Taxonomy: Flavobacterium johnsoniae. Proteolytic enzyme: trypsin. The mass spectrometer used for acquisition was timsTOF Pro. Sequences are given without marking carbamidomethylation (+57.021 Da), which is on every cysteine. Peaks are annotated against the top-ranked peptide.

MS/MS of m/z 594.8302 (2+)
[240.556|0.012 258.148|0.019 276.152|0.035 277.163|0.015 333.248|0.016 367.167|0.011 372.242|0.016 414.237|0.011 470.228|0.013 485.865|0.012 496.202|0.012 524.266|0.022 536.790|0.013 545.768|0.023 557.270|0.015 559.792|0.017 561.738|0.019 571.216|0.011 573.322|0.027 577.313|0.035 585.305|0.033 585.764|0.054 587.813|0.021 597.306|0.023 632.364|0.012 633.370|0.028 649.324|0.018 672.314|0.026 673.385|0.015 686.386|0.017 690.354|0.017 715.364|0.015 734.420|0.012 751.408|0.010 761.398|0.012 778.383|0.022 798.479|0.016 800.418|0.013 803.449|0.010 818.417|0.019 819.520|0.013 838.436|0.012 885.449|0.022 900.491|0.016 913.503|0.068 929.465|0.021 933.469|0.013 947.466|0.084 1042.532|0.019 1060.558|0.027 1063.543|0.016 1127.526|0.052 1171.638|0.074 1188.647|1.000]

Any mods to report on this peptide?
Negative.

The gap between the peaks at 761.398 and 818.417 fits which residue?
The gap comes to 57.019. The residue that fits is glycine (G), residue mass 57.021.

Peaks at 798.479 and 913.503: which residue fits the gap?
Gap: 115.024 | Match: aspartate (D) | Residue mass: 115.027

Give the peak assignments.
276.152: y2+ +EK
632.364: y5+ +KID
761.398: y6+ +E
818.417: y7+ +G
947.466: y8+ +E
1060.558: y9+ +I
798.479: b7+
913.503: b8+ +D
1042.532: b9+ +E
258.148: y2-H2O+
800.418: y7-H2O+
929.465: y8-H2O+
1188.647: precursor+

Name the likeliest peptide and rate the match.
KIEGEKIDEK (0.99)

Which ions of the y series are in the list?
y2, y5, y6, y7, y8 and y9.

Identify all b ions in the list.
b7, b8 and b9.